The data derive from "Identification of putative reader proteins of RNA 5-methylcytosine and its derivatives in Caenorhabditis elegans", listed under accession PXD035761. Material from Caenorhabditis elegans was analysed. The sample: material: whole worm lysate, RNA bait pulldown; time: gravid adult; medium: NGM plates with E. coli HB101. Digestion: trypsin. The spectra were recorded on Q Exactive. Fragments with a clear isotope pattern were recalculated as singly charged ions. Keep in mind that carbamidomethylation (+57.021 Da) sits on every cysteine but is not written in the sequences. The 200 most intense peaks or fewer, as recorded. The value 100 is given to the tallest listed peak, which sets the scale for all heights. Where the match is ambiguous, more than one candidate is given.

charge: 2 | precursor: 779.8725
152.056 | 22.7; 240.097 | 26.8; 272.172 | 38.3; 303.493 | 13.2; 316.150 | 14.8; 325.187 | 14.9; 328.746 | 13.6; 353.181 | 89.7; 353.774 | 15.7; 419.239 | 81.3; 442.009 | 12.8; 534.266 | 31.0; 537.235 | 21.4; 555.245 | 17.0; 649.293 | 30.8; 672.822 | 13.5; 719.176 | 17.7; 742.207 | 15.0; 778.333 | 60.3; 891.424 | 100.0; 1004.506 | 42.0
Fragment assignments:
  272.172 y2
  419.239 y3
  534.266 y4
  649.293 y5
  891.424 y7
  1004.506 y8
  240.097 b2
  353.181 b3
  555.245 b5
  537.235 b5-H2O
  325.187 a3
  316.150 int. ISD
Top hit: [Gln->pyro-Glu]-QQISDLLEDDFPR (secure, 99%)
Elemental formula: C68H103N17O25 | Precursor error: -0.4 ppm | Matched intensity: 73% | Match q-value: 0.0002 | From protein: GST_C_6 domain-containing protein (C25H3.7, Q8MQC1) | Protein positions: 244-256 | Species: Caenorhabditis elegans | Measured neutral mass: 1557.730 Da | Order not shown by the fragments: Q1-Q2, S4-D5, L7-E8, P12-R13